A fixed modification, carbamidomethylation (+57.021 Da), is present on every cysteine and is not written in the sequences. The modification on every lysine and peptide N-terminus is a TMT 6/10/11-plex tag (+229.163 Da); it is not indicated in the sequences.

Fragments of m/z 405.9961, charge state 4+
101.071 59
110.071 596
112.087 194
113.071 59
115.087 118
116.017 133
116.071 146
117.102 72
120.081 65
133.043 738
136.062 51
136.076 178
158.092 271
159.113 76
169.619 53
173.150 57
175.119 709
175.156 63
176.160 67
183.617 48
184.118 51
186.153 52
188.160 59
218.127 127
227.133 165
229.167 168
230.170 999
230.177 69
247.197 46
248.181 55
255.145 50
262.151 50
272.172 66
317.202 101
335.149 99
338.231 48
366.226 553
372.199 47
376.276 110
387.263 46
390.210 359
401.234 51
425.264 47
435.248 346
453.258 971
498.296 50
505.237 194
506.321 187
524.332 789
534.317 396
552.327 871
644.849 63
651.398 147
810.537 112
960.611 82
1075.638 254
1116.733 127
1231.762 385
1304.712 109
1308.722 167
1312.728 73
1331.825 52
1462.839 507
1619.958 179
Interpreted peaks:
m/z 175.119: y1+
m/z 262.151: y2+
m/z 390.210: y3+
m/z 505.237: y4+
m/z 1116.733: b4+
m/z 1231.762: b5+
m/z 158.092: y1-NH3+
m/z 372.199: y3-H2O+
m/z 101.071: immonium Q
m/z 112.087: immonium R-NH3
m/z 230.170: tag ion
First choice: KKGDDQSR
ID confidence: firm
Mods: only the fixed ones
Calculated monoisotopic mass: 1619.9564 Da
Precursor mass error: -0.7 ppm
Matched intensity: 26%
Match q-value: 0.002
Taxon: Homo sapiens
Observed mass: 1619.955 Da
Order taken from the database: K1-D4

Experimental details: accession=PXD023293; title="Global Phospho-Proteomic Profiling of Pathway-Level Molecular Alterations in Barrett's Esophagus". The origin of the sample is Homo sapiens. Experimental condition: material: esophageal biopsy; multiplexed: Barrett's esophagus, paired adjacent normal and non-Barrett's control biopsies. Proteins were subjected to digestion with trypsin. MS used: Q Exactive HF-X. Fragment m/z values are singly charged equivalents where a charge could be assigned, and as recorded otherwise.